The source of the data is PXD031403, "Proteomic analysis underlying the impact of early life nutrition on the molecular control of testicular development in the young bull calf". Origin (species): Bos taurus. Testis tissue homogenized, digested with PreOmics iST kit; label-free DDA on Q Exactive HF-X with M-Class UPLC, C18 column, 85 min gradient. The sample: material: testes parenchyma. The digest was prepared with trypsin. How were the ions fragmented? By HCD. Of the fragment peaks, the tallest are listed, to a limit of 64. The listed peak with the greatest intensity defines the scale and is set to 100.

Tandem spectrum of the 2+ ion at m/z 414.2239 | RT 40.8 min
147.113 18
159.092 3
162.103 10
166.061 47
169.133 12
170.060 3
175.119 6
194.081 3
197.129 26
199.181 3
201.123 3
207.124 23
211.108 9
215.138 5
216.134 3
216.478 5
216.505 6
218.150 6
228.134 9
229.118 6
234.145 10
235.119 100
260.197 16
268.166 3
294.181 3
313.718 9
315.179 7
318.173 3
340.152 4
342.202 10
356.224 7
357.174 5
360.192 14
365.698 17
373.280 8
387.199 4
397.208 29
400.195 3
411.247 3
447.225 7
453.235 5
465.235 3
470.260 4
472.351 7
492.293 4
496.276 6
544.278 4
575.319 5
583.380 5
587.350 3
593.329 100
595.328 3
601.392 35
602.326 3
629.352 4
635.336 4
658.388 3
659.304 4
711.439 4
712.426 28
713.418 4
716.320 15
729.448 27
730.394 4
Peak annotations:
- 147.113: y1
- 169.133: int. PV-CO
- 197.129: int. PV
- 207.124: a2
- 216.134: y2-H2O
- 234.145: y2
- 235.119: b2
- 360.192: int. PVY
- 365.698: y6 2+
- 397.208: y3
- 447.225: int. PVYS
- 496.276: y4
- 575.319: y5-H2O
- 593.329: y5
- 730.394: y6
Plausible peptides:
1. PHPVYSK [firm, 99%]
Formula: C39H58N10O10 | Monoisotopic mass: 826.4337 Da | Matched intensity: 49% | Backbone bonds with an ion: 6 of 6 | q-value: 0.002 | Cleavage: one end was not made by the enzyme | Stretches of unproven order: none